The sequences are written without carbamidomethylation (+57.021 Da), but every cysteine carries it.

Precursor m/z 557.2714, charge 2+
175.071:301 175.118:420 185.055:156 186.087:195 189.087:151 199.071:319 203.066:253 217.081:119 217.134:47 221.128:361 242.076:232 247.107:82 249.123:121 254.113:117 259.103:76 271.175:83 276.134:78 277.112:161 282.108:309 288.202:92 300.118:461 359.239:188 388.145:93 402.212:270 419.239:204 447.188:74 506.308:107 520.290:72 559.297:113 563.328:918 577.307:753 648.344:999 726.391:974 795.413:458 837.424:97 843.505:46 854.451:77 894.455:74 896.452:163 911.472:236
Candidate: DSGQYGFALR
Conf.: very strong
Mods: none
Calculated mass: 1112.5251 Da
Error: +2.8 ppm
Matched intensity: 45%
Bond coverage: 8 of 9
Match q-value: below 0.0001
Protein match: DUF1302 domain-containing protein (PA3923, Q9HX90)
Residues: 300-309
Taxon: Pseudomonas aeruginosa
Residues the ladder does not order: D1-S2
Fragment assignments:
y6	726.39
y5	563.33
y1	175.12
a2	175.07
b2	203.07
y8	911.47
b3-H2O	242.08
internal-GQ	186.09
y3	359.24
b2-H2O	185.06
y4	506.31
y7-NH3	837.42
b4	388.15
y2	288.20
y2-NH3	271.18
internal-GFA	276.13
y7	854.45

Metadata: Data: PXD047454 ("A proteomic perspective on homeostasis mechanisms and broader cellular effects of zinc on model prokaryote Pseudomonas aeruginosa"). Source species: Pseudomonas aeruginosa PAO1. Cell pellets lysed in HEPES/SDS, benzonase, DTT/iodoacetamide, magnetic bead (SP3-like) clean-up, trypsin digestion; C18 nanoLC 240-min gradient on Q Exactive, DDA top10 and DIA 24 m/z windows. Sample conditions: material: cells; medium: M9 minimal medium; time: 16 h (mid-log phase). The digest was prepared with trypsin. The mass spectrometer was Q Exactive.